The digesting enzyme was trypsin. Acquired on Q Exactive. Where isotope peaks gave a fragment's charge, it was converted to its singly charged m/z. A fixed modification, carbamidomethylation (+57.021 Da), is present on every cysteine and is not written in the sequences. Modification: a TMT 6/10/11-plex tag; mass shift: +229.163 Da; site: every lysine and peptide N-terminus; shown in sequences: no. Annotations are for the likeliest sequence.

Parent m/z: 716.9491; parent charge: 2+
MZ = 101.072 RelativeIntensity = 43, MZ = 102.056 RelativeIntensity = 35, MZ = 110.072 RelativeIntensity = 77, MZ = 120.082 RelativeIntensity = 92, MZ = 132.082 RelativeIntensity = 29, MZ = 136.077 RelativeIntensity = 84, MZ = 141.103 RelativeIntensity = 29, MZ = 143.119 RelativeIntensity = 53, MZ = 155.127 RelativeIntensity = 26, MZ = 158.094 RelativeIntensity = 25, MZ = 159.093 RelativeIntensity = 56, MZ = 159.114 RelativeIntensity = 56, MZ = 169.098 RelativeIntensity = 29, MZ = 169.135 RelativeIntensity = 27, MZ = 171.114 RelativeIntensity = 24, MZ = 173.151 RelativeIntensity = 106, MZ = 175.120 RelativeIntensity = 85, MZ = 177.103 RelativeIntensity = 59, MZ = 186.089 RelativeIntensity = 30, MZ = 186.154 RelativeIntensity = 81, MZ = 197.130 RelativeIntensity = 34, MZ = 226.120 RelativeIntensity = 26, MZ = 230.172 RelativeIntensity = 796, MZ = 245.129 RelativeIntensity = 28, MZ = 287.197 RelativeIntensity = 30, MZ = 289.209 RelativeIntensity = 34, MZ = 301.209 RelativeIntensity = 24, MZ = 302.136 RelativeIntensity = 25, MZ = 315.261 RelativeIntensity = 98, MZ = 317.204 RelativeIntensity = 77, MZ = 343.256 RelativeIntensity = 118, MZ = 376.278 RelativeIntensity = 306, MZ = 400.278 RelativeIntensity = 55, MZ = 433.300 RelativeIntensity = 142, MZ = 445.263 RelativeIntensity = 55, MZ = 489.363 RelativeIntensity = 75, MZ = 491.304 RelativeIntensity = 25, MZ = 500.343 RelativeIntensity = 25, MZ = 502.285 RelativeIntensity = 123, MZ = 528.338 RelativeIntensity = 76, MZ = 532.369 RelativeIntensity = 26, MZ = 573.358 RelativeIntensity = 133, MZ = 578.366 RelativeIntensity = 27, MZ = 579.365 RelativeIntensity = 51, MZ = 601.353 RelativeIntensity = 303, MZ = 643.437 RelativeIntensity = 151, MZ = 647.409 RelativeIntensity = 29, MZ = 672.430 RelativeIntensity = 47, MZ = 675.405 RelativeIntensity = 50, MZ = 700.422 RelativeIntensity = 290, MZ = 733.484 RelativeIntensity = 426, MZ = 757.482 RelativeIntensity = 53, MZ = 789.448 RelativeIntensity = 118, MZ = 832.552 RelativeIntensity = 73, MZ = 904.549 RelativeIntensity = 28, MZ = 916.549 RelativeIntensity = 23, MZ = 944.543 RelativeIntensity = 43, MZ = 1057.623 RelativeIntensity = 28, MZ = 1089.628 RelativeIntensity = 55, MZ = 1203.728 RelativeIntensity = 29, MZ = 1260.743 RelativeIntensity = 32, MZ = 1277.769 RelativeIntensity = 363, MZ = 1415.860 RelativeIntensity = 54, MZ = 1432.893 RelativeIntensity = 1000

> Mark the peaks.
101.072 = imm(Q) | 120.082 = imm(F) | 230.172 = intact tag | 289.209 = a1 | 317.204 = b1 | 376.278 = y1 | 445.263 = b2 | 489.363 = y2 | 502.285 = b3 | 573.358 = a4 | 601.353 = b4 | 672.430 = a5 | 700.422 = b5 | 733.484 = y4 | 832.552 = y5 | 916.549 = a7 | 944.543 = b7 | 1057.623 = b8 | 1432.893 = precursor

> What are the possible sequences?
SQGVVPFLK
Confidence: 99%
Alternatives: none close

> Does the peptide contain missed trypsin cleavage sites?
Missed cleavages: none.

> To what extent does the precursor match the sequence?
We calculate m/z 716.9500, so the error is -1.3 ppm.

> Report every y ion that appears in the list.
y1, y2, y4 and y5.

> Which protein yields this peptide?
Ribonucleoside-diphosphate reductase (nrdA, Q0K6R1), residues 424 to 432.